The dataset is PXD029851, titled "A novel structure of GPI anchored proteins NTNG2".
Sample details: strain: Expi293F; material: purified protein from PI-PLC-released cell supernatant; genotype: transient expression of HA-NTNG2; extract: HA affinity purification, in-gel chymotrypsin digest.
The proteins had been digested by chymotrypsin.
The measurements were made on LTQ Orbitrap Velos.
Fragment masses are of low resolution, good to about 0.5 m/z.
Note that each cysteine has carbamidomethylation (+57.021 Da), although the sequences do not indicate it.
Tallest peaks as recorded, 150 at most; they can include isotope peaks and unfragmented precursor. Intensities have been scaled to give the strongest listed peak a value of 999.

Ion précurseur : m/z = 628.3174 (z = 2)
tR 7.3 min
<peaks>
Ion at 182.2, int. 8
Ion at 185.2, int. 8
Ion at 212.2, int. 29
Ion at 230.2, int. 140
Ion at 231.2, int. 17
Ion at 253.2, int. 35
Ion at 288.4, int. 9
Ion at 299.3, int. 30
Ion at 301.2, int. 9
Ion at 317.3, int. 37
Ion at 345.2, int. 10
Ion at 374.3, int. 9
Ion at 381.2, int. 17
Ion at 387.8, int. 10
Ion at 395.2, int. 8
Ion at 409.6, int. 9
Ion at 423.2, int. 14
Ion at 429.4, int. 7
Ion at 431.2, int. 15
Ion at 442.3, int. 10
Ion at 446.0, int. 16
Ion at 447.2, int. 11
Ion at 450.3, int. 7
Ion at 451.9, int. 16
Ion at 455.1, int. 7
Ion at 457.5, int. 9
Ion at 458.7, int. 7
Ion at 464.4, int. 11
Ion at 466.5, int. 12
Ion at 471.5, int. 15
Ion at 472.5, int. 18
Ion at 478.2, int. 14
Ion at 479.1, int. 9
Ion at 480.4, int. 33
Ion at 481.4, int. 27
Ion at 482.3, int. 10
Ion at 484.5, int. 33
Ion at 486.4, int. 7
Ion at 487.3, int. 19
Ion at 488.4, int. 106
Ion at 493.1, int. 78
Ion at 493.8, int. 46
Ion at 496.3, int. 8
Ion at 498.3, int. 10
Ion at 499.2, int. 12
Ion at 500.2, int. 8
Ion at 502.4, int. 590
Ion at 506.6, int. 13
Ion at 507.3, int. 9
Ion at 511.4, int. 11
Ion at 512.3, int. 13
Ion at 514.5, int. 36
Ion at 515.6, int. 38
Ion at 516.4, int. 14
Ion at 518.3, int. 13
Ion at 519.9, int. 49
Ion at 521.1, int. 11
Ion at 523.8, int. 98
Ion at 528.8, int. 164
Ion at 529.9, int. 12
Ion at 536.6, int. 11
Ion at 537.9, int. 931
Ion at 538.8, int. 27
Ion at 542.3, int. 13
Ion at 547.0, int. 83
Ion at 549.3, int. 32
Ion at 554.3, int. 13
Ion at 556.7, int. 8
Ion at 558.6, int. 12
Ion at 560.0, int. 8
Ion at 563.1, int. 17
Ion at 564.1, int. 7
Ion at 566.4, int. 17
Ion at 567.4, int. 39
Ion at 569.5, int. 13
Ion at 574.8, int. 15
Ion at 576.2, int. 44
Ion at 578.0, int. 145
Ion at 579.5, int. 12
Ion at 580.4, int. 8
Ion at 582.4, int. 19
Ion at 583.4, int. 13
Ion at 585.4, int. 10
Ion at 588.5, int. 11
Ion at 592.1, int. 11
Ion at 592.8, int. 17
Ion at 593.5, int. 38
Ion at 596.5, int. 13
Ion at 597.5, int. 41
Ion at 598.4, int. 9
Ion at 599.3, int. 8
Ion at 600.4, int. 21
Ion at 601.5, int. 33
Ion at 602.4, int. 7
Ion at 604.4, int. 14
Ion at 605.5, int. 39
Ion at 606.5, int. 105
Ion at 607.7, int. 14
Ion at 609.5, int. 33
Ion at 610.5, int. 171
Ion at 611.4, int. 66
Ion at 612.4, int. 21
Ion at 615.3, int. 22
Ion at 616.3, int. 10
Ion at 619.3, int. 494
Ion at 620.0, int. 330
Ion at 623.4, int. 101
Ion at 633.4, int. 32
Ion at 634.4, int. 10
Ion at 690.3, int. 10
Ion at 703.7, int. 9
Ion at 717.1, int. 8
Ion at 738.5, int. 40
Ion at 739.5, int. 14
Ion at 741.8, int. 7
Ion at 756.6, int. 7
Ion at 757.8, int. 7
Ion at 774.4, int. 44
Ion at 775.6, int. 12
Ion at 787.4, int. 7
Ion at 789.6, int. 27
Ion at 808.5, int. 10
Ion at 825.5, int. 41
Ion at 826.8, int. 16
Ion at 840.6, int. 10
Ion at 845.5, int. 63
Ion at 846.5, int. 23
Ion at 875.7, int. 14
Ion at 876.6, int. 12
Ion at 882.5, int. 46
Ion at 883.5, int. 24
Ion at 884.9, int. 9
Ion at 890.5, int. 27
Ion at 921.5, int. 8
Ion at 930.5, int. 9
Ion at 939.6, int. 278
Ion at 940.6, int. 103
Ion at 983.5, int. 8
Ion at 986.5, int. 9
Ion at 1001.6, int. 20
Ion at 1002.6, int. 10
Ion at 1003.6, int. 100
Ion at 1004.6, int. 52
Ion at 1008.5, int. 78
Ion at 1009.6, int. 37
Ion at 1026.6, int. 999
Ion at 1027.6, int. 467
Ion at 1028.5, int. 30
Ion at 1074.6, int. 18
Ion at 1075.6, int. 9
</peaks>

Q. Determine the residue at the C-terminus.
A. That is tyrosine (Y).

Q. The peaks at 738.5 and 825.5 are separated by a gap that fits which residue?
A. They sit 87.0 apart, and that matches serine (S) (residue mass 87.0).

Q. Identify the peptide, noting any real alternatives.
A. TKSGGSDRTIAY (0.99)

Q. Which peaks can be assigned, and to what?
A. y10 (1026.6); b11^2 (537.9); b10^2 (502.4); p-H2O^2 (619.3); y10 M+1 (1027.6); y9 (939.6); b11-H2O^2 (528.8); y11^2 (578.0); b2 (230.2); y5-NH3 (606.5); y9 M+1 (940.6); y5 (623.4); b10 (1003.6); y10-H2O (1008.5); b10 M+1 (1004.6); y8 (882.5); y7 (825.5); y6 (738.5); b3 (317.3); y2 (253.2); b7 (633.4); b3-H2O (299.3); b2-H2O (212.2); b9 (890.5); b8 (789.6); y8 M+1 (883.5); b7-H2O (615.3); y6 M+1 (739.5); y5-NH3 M+1 (607.7); b7 M+1 (634.4)